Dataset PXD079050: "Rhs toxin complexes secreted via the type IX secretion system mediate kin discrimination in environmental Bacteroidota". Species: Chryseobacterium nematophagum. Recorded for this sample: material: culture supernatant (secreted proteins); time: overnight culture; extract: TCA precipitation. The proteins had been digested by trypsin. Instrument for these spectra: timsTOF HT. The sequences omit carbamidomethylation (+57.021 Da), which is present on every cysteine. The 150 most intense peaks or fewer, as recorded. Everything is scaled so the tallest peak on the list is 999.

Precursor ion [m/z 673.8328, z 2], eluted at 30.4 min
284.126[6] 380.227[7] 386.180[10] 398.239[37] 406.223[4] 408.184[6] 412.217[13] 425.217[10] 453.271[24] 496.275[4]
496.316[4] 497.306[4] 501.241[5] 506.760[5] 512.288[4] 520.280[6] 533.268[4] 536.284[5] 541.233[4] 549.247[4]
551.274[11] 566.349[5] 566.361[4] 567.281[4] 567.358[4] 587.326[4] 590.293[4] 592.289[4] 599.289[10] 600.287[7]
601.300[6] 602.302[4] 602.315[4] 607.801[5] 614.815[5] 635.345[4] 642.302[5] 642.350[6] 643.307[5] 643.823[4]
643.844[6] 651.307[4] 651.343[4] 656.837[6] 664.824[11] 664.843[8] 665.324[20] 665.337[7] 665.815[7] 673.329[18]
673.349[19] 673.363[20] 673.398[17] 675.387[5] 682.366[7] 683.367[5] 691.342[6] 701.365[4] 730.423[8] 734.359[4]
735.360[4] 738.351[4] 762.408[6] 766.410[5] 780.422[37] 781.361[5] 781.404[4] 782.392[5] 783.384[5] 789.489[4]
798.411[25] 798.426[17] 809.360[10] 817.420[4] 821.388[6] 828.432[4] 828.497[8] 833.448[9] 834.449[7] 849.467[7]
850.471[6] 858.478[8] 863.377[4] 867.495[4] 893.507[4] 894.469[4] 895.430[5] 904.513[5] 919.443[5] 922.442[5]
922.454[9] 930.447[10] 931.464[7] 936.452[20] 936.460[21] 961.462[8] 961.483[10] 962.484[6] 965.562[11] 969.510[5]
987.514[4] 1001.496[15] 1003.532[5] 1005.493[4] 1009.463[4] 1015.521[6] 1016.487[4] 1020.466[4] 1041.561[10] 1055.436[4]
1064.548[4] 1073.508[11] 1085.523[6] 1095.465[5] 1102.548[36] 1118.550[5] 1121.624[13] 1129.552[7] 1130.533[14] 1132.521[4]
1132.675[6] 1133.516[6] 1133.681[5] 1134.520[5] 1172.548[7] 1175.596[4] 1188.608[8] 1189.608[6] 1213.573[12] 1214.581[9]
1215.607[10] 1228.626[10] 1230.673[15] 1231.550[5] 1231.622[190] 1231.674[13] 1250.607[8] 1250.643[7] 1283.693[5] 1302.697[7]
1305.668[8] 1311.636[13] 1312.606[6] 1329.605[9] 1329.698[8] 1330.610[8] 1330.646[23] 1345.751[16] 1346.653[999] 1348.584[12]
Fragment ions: 425.217 y3 +SYR, 701.365 y5 +YI, 798.411 y6 +P, 961.483 y7 +Y, 1231.622 y9 +NR, 386.180 b3 +DNR, 549.247 b4 +Y, 809.360 b6 +PY, 922.442 b7 +I, 1009.463 b8 +S, 1172.548 b9 +Y, 408.184 y3-NH3, 520.280 y4-H2O, 607.801 y9-NH3^2, 781.361 a6, 664.824 precursor-H2O^2, 665.324 precursor-NH3^2, 1346.653 precursor, 962.484 y7 isotope
Call: DNRYPYISYR (probable, 90%)
Modifications: none | Molecular formula: C61H87N17O18 | Theoretical neutral mass: 1345.6415 Da | Backbone bonds with an ion: 8 of 9 | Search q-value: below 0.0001 | Species: Chryseobacterium nematophagum | Measured neutral mass: 1345.651 Da | Residues the ladder does not order: N2-R3